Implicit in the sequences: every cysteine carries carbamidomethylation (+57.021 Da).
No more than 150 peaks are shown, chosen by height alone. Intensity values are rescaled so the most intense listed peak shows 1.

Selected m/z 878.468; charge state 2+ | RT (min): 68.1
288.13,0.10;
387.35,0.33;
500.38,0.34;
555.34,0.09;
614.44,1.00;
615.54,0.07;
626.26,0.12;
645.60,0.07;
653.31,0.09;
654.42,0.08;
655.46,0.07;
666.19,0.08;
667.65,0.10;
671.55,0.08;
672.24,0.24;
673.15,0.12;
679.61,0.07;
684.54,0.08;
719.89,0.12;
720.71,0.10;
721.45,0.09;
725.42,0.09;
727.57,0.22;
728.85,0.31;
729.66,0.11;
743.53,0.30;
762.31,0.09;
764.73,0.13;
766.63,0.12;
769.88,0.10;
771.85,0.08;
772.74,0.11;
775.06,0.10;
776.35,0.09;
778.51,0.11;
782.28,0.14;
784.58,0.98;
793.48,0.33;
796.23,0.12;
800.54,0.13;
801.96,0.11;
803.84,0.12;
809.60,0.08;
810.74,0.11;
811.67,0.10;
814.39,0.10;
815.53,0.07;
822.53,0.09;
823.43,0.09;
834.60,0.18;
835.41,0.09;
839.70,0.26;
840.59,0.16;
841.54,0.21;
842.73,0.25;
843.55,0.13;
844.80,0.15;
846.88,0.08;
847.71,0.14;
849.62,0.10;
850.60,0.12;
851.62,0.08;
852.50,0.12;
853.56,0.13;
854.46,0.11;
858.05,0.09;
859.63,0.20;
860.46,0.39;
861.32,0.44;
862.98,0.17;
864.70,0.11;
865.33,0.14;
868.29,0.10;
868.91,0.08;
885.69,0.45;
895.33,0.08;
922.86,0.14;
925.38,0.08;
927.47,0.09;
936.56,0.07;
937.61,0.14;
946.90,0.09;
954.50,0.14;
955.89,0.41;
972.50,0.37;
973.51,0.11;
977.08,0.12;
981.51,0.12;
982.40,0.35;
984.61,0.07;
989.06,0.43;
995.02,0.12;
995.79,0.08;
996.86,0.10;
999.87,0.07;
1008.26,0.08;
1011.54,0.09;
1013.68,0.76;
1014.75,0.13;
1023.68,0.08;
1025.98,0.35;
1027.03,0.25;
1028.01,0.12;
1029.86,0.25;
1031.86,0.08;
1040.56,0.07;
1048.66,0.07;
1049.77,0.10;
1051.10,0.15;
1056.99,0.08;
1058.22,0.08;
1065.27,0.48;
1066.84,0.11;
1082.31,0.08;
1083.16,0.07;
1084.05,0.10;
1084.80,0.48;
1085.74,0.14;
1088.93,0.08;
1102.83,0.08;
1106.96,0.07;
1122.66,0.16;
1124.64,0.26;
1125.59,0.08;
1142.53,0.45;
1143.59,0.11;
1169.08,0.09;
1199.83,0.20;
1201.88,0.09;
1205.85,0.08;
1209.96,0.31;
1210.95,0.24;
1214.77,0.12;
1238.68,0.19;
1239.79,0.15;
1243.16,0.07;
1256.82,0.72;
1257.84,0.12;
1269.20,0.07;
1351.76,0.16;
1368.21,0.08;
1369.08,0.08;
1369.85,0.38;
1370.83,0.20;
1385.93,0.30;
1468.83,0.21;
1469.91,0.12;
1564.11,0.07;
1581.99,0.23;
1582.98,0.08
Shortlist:
* AVEAEGDAQTGINIVLR, probability 99%
PTMs: none | Monoisotopic mass: 1754.9163 Da | Backbone bonds with an ion: 13 of 16 | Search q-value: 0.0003 | Protein's organism: Bacillus subtilis | Observed mass: 1754.921 Da | Cleavage: one end was not made by the enzyme
Labelled peaks: y3 (387.35); b5 or y4 (500.38); y5 (614.44); y5 iso1 (615.54); y13-18^2+ (684.54); b8-18 (725.42); y6 (727.57); b8 (743.53); y7-18 (766.63); y7 (784.58); y15^2+ (793.48); b9-18 (853.56); y8 (885.69); b10-18 (954.50); b10 (972.50); b10 iso1 (973.51); b11-18 (1011.54); y9 (1013.68); y9 iso1 (1014.75); y10 (1084.80); y10 iso1 (1085.74); b12-18 (1124.64); b12 (1142.53); b12 iso1 (1143.59); y11 (1199.83); b13-18 (1238.68); y12 (1256.82); y12 iso1 (1257.84); b14-18 (1351.76); b14 (1369.85); b14 iso1 (1370.83); y13 (1385.93); b15 (1468.83); b15 iso1 (1469.91); b16 (1581.99); b16 iso1 (1582.98)

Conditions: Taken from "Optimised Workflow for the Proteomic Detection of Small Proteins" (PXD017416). This sample is of Bacillus subtilis subsp. subtilis str. 168 origin. The sample: strain: 168 trp+; material: cells (intracellular proteins); extract: Arg-C digest; method: LTQ Orbitrap Elite, CID. MS2 fragmentation method: CID. Fragment masses are of low resolution, good to about 0.5 m/z.